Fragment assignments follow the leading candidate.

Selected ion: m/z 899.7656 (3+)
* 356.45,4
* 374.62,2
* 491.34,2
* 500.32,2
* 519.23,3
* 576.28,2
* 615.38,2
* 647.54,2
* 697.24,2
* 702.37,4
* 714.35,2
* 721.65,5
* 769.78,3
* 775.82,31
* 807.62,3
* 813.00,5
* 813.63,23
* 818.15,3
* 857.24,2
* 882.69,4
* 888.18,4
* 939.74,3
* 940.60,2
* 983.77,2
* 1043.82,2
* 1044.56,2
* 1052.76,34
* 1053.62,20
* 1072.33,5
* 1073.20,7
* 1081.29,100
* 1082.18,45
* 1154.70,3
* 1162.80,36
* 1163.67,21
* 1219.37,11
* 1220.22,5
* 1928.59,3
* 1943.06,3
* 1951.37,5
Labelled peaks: 500.32 y4 | 615.38 y5 | 714.35 y6 | 647.54 y11++ | 818.15 y14++ | 882.69 y15++ | 939.74 y16++ | 1052.76 y18++ | 1081.29 y19++ | 1162.80 y20++ | 775.82 y20+++ | 1219.37 y21++ | 519.23 b4-H2O | 576.28 b5-H2O
Putative peptide: EMLYGPENEELVNHTNLVDVEPR (99%)
Molecular formula: C116H181N31O41S
Calculated monoisotopic mass: 2696.2752 Da
Explained intensity: 56%
Cleavages seen: 11 of 22
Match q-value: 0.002
Taxon: Synechocystis sp.
Residues the ladder does not order: E1-M2, P6-E7, E10-V12, N13-L17, V20-R23

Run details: The sample derives from Synechocystis sp. PCC 6803. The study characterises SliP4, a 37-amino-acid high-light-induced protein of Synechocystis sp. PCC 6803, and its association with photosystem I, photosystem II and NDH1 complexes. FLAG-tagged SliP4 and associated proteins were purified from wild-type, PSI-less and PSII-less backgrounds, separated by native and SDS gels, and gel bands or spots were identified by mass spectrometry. Digest: trypsin. These spectra were measured on LTQ Orbitrap Velos. Low-resolution MS/MS; allow 0.5 m/z on fragment masses.